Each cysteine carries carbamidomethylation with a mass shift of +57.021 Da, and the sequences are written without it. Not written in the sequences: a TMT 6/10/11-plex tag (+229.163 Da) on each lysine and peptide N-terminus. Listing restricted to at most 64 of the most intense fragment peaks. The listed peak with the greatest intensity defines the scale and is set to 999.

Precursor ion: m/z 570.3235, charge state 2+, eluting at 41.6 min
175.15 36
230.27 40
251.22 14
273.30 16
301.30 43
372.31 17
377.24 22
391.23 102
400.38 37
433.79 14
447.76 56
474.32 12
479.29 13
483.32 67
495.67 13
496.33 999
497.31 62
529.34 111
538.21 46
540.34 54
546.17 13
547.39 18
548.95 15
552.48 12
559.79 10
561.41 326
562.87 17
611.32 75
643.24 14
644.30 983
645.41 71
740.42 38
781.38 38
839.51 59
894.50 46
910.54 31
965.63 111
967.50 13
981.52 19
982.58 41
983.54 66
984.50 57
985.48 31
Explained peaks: 175.15 [y1], 496.33 [y4], 611.32 [y5], 740.42 [y6], 839.51 [y7], 301.30 [b1], 400.38 [b2], 529.34 [b3], 644.30 [b4], 781.38 [b5], 391.23 [b5^2+], 894.50 [b6], 447.76 [b6^2+], 965.63 [b7], 483.32 [b7^2+], 372.31 [a2], 561.41 [precursor-H2O^2+], 497.31 [y4 13C], 645.41 [b4 13C]
First choice: AVEDHLAR
Assignment confidence: 0.99
Lower-ranked matches: n/a
Monoisotopic mass: 1138.6298 Da | Precursor error: +2.4 ppm | Backbone bonds with an ion: 7 of 7 | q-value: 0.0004 | From protein: Alcohol dehydrogenase (PAPYR_3898, A0ABQ8UKW2) | Residues: 345-352 | Precursor neutral mass: 1138.632 Da

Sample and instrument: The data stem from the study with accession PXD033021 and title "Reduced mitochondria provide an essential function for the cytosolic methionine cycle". Material from Paratrimastix pyriformis was analysed. Proteolytic enzyme: trypsin. Instrument = Orbitrap Fusion; fragmentation = CID. The fragment scans are low resolution (about ±0.5 m/z).